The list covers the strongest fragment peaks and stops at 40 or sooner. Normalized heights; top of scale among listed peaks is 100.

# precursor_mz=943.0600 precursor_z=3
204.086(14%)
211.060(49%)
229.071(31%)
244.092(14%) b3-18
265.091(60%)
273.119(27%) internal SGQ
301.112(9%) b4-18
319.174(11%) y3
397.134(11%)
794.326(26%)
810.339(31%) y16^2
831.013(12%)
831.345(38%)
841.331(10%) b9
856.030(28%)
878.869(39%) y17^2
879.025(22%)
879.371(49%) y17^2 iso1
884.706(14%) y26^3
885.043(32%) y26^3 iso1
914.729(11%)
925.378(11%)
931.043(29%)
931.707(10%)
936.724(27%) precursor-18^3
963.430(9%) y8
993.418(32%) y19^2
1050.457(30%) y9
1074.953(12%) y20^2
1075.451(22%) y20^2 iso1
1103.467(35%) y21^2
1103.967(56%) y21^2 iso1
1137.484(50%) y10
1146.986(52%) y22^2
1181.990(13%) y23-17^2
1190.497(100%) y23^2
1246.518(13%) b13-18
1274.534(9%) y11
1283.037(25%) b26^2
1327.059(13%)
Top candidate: SSSGQSSGYTQHGSGSGHSSSYEQHGSR as its M+1 isotope (90%)
PTMs: none; Theoretical neutral mass: 2825.1622 Da; Matched intensity: 66%; Backbone bonds with an ion: 14 of 27; Precursor neutral mass: 2826.158 Da (M+1 peak); Order not shown by the fragments: S3-Q5, T10-Q11, G13-G17, S21-H25, S27-R28

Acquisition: The material is from Homo sapiens. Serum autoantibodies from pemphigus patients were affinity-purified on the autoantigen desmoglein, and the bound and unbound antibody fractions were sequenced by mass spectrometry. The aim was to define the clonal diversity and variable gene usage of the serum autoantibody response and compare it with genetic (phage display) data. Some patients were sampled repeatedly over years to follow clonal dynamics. Conditions of this sample: material: serum antibodies; clinical group: pemphigus; extract: desmoglein affinity-purified (bound) fraction; method: LC-MS/MS, Q Exactive Plus. Digestion enzyme: trypsin. The data were collected using HCD fragmentation.